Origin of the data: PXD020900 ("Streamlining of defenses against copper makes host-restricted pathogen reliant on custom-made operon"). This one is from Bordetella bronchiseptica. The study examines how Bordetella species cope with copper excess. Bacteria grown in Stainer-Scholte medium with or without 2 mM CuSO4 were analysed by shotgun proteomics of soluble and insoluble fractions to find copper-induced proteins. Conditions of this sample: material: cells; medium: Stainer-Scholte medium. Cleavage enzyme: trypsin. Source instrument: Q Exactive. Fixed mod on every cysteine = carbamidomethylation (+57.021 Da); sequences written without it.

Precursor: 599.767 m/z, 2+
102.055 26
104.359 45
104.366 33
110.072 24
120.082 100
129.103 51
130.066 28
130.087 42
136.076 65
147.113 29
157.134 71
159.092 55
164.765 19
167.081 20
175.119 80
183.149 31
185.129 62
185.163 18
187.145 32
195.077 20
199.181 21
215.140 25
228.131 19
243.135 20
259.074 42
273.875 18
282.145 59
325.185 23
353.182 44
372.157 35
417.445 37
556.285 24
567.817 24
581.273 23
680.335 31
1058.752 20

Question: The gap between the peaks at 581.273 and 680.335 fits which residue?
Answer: The spacing comes out at 99.062. That corresponds to valine (V), residue mass 99.068.

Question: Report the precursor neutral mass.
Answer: Subtract 1.00728 from the m/z and multiply the result by 2: 1197.519 Da.

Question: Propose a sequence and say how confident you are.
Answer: (-17.03)-QM(+15.99)LM(+15.99)VSGFDR
ID confidence: 99%

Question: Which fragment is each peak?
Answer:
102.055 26 ?
104.359 45 ?
104.366 33 ?
110.072 24 ?
120.082 100 Imm-F
129.103 51 ?
130.066 28 ?
130.087 42 ?
136.076 65 ?
147.113 29 ?
157.134 71 ?
159.092 55 ?
164.765 19 ?
167.081 20 ?
175.119 80 y1
183.149 31 ?
185.129 62 ?
185.163 18 ?
187.145 32 ?
195.077 20 b2-CH4SO
199.181 21 ?
215.140 25 ?
228.131 19 ?
243.135 20 ?
259.074 42 b2
273.875 18 ?
282.145 59 ?
325.185 23 ?
353.182 44 ?
372.157 35 b3
417.445 37 ?
556.285 24 ?
567.817 24 ?
581.273 23 y5
680.335 31 y6
1058.752 20 ?

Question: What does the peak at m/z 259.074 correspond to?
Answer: For m/z 259.074, the assignment is b2: the first 2 residues (QM), charge 1+.